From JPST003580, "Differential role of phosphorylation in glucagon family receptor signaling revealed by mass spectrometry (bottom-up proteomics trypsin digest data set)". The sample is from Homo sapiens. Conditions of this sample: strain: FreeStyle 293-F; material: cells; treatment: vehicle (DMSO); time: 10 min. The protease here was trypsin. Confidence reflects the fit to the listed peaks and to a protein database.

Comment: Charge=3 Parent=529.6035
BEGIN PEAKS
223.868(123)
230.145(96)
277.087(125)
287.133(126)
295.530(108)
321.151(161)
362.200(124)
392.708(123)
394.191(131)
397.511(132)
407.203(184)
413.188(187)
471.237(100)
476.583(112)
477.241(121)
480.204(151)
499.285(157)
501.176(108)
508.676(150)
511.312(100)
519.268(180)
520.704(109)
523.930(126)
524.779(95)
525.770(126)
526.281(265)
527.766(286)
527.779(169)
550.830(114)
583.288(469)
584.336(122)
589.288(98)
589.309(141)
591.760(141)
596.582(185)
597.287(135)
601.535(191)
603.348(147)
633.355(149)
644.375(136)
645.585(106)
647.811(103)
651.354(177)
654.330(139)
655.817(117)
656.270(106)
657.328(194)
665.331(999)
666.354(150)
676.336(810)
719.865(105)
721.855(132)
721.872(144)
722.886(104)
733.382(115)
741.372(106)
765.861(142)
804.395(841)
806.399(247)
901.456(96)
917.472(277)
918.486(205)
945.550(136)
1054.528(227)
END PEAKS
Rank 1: (+57.02)-SIFQHIQSAQSQR
Certainty: 0.85
Modified residues: carbamidomethylation on the N-terminus; Molecular formula: C67H107N23O22; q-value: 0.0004; Source protein: Thyroid hormone receptor-associated protein 3 (THRAP3, Q9Y2W1); Location: 609-621; Organism: Homo sapiens; Residues whose order the peaks leave open: F3-Q4, A9-R13
Annotated peaks:
mz,ion
665.33,y11++
804.40,y7+
676.34,y6+
583.29,y10-NH3++
917.47,y8+
1054.53,y9+
413.19,int(FQH)
519.27,y9-NH3++
527.78,y9++
721.87,y12++
589.31,y5+
394.19,y7-NH3++
287.13,int(QSA)
523.93,parent-NH3+++